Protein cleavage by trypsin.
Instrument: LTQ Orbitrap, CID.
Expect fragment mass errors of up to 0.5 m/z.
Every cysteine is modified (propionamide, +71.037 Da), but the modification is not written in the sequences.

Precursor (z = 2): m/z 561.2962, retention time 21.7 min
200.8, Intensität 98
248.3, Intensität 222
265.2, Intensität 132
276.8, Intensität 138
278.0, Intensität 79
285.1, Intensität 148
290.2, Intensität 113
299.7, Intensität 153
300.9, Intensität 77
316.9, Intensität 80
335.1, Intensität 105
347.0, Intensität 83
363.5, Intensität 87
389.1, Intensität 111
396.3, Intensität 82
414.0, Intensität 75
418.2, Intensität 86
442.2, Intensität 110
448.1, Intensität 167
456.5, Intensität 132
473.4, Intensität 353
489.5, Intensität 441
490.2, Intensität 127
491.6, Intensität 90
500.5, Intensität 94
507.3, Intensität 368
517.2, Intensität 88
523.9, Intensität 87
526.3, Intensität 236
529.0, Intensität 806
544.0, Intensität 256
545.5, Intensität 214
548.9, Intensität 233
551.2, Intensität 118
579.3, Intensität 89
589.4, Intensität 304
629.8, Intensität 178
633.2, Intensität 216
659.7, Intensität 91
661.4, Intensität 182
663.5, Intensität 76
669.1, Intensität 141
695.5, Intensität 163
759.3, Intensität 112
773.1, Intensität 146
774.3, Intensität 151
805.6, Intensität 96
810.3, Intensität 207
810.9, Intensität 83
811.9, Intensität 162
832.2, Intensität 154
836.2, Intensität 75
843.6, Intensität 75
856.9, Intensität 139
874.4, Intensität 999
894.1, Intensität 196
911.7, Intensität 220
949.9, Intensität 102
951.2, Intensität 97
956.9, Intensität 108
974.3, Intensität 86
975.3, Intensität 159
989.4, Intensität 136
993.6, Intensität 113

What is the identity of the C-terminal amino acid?
K = lysine.

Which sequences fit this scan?
1. AAM(+15.99)KDLLDTK [very strong, 99%]

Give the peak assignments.
b8 at 874.4, y5 at 589.4, b9 at 975.3, y8 2+ at 490.2, b3 at 290.2, b7 at 759.3, b4 at 418.2

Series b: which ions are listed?
b3, b4, b7, b8 and b9.